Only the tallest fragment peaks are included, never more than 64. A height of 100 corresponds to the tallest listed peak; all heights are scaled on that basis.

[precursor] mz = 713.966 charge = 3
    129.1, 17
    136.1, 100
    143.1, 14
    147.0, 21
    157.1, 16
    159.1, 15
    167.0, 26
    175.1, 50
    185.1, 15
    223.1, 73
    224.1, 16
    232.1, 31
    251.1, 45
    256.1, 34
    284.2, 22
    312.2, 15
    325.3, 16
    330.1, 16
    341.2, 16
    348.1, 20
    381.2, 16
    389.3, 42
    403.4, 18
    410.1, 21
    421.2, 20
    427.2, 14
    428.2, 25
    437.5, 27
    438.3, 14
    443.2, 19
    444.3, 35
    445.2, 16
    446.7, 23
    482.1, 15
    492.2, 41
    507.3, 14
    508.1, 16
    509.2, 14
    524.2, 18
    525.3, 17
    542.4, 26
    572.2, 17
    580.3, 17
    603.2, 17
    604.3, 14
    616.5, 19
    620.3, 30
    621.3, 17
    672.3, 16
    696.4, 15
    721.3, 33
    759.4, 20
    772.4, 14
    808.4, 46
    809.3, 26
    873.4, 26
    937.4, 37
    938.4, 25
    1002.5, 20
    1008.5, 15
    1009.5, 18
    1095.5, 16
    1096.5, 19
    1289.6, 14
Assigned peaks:
143.1 b2
157.1 y1-H2O
159.1 imm W
175.1 y1
421.2 y3
492.2 y4
620.3 y5
721.3 y6
808.4 y7
809.3 y7 isotope
937.4 y8
938.4 y8 isotope
1008.5 y9
1095.5 y10
Proposed sequence: AAPWGSNPS[Phospho]PSAESTQAMDR 80% / AAPWGS[Phospho]NPSPSAESTQAMDR 15%
The site of the modification is ambiguous.
Protein match: Dedicator of cytokinesis protein 7 (Dock7, Q8R1A4); Position in protein: 937-956; Taxon: Mus musculus; Neutral mass: 2138.876 Da

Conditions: In terms of species, the sample is from Mus musculus. These spectra were measured on Orbitrap Fusion Lumos. Fragment masses are of low resolution, good to about 0.5 m/z.